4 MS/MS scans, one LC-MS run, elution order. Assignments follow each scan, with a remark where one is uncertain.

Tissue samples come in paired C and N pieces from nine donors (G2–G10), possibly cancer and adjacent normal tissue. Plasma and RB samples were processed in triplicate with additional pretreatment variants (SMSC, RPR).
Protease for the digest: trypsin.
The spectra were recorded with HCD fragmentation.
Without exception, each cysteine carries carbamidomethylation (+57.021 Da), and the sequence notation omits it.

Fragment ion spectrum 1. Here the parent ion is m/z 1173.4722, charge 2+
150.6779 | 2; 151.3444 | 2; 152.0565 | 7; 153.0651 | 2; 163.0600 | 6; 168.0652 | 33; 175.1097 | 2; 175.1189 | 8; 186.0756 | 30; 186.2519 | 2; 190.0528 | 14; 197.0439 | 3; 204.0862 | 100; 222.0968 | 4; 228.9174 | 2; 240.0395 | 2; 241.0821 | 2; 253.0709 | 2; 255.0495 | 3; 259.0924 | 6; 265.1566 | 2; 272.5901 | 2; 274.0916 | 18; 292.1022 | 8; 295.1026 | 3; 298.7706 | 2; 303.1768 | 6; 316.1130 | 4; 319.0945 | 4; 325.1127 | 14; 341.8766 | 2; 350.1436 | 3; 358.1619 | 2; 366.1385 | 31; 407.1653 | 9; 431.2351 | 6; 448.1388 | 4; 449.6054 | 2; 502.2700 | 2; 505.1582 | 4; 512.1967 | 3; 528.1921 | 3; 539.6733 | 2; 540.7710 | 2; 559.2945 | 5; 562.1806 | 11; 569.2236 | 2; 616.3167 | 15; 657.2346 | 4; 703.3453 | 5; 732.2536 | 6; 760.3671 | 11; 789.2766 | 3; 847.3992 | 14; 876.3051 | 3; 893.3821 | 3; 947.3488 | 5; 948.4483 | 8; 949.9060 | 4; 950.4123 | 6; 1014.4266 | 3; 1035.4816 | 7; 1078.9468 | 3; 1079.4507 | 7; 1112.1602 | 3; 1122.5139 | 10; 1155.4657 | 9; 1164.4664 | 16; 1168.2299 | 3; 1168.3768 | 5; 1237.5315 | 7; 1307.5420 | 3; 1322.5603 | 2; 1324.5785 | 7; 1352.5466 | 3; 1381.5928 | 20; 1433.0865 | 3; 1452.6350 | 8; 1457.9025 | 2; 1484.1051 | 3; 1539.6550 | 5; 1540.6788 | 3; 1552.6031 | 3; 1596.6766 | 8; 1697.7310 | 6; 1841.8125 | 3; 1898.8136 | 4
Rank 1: (ac)-M(ox)EEGGSTGSAGSDSSTSGSGGAQQR (confidence 99%)
Mods: acetylation on the N-terminus and oxidation on M1
Chemical formula: C86H140N30O45S
Explained intensity: 41%
Measured neutral mass: 2344.930 Da
Order not fixed by the main ion series: none
Explained peaks:
y1: 175.1189
y2: 303.1768
y3: 431.2351
y4: 502.2700
y5: 559.2945
y6: 616.3167
y7: 703.3453
y8: 760.3671
y9: 847.3992
y10: 948.4483
y11: 1035.4816
y12: 1122.5139
y13: 1237.5315
y14: 1324.5785
y15: 1381.5928
y16: 1452.6350
y17: 1539.6550
y18: 1596.6766
y19: 1697.7310
y22: 1898.8136
y22++: 949.9060
y23++: 1014.4266
y24++: 1078.9468
b1: 190.0528
b2: 319.0945
b3: 448.1388
b4: 505.1582
b5: 562.1806
y14-NH3: 1307.5420
b7-H2O: 732.2536
b8-H2O: 789.2766
b9-H2O: 876.3051
b10-H2O: 947.3488
parent-H2O++: 1164.4664
internal EEG: 316.1130
y22++ iso1: 950.4123
y24++ iso1: 1079.4507

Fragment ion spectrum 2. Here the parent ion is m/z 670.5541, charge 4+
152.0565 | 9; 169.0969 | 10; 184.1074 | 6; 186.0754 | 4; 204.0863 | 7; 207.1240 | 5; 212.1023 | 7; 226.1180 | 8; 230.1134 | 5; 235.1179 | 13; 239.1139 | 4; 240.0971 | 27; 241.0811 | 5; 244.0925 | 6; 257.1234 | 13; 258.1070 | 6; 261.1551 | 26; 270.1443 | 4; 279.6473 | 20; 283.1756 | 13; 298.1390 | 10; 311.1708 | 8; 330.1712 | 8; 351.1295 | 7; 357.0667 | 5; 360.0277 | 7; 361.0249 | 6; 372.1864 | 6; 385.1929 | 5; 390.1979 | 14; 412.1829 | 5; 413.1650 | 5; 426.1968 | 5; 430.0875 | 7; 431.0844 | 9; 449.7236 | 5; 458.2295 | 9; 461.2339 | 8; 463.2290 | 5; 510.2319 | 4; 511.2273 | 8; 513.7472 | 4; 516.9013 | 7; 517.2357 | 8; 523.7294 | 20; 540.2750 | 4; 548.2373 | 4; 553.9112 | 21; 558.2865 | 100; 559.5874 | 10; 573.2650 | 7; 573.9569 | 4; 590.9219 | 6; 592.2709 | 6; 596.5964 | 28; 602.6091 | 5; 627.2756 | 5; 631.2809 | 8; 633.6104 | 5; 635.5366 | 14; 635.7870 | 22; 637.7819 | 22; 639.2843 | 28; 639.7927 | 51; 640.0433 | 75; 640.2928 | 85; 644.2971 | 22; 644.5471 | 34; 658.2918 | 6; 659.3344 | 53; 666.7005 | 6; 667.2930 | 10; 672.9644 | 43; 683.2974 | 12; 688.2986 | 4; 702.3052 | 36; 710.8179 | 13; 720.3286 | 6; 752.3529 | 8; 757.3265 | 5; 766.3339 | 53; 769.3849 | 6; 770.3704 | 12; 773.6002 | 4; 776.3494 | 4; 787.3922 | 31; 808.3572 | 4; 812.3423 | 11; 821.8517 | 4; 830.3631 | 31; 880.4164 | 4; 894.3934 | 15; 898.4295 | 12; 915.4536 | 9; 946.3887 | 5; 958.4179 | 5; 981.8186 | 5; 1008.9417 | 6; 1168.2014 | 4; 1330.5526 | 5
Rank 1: EAGIAAESLGEM(ox)AESSGVSEEAAENPK (confidence 60%); or other (confidence 40%)
Measured neutral mass: 2678.187 Da
Explained peaks:
y5: 558.2865
y5++: 279.6473
b3: 258.1070
y5-H2O: 540.2750
y13-NH3++: 644.2971
b3-H2O: 240.0971
a3: 230.1134

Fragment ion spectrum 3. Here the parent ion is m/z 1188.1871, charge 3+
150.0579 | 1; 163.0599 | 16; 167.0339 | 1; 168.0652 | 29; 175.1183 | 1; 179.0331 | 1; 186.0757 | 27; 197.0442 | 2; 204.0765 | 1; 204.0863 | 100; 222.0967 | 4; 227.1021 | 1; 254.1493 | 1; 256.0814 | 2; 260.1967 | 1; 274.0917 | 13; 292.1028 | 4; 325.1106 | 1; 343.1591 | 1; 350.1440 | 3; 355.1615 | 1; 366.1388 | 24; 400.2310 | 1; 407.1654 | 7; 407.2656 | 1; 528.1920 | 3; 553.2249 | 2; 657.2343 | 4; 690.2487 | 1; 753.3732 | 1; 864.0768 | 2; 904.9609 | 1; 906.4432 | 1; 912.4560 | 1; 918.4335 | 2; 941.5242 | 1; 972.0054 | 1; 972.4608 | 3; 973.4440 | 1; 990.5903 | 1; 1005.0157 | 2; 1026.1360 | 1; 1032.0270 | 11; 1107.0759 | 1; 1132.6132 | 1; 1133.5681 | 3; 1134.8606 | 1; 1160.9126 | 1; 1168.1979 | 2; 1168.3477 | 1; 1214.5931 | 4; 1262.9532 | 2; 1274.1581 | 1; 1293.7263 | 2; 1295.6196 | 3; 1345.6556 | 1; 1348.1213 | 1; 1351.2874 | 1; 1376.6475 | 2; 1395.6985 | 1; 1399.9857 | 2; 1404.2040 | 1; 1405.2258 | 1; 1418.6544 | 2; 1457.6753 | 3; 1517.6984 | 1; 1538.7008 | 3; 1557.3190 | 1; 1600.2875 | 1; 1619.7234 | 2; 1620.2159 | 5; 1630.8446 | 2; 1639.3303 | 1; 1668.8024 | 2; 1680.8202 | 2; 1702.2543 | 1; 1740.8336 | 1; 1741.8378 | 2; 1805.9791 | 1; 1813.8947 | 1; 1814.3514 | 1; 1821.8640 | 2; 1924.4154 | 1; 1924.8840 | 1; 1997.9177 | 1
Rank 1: no reliable match
Measured neutral mass: 3561.539 Da

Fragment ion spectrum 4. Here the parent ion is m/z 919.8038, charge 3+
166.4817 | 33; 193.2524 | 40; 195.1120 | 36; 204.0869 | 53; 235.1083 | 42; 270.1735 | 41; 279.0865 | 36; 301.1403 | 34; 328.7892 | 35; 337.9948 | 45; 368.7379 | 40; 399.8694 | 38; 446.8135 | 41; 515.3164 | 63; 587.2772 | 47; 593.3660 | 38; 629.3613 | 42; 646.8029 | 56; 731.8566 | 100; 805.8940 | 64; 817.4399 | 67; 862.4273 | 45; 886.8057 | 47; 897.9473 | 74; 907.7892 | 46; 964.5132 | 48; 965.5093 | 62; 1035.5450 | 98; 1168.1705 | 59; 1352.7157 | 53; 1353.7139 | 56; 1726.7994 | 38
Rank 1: (pyro)-QLHYVGHSQGTTIGFIAFSTNPSLAK (confidence 90%)
Mods: cyclisation to pyroglutamate on the N-terminus
Chemical formula: C126H189N33O37
Explained intensity: 39%
Measured neutral mass: 2756.390 Da
Order not fixed by the main ion series: Q1-T12, F15-I16, S19-T20, P22-K26
Explained peaks:
y5: 515.3164
y6: 629.3613
y8: 817.4399
y9: 964.5132
y10: 1035.5450
y13: 1352.7157
b12++: 646.8029
b14++: 731.8566
b11-H2O++: 587.2772
y13 iso1: 1353.7139